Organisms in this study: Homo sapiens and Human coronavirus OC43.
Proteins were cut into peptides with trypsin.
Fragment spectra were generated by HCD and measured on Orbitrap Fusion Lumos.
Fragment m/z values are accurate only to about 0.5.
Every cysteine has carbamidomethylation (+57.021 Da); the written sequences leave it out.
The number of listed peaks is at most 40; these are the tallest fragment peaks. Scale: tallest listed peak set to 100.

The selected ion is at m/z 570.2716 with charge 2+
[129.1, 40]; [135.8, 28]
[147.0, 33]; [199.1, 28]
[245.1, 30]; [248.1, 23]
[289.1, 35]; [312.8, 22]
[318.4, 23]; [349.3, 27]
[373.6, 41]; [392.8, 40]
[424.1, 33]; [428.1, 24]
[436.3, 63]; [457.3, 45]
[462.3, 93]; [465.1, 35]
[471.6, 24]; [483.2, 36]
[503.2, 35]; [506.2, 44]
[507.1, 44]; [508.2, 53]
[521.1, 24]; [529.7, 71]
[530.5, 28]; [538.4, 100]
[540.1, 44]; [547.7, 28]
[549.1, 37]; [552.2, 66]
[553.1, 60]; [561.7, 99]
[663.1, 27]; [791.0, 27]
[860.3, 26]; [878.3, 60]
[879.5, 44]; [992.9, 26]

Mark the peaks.
y(1)-H2O (129.1), y(1) (147.0), b(2)-NH3 (245.1), y(2) (248.1), y(3) (349.3), y(4) (436.3), y(5) (549.1), y(6) (663.1), b(7) or y(7) (791.0), y(8)-H2O (860.3), y(8) (878.3)

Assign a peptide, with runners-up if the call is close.
#1 M(+15.99)NSQNLSTTK 99%

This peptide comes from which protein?
WD repeat-containing protein 89 (WDR89, Q96FK6, Homo sapiens), residues 150 to 159.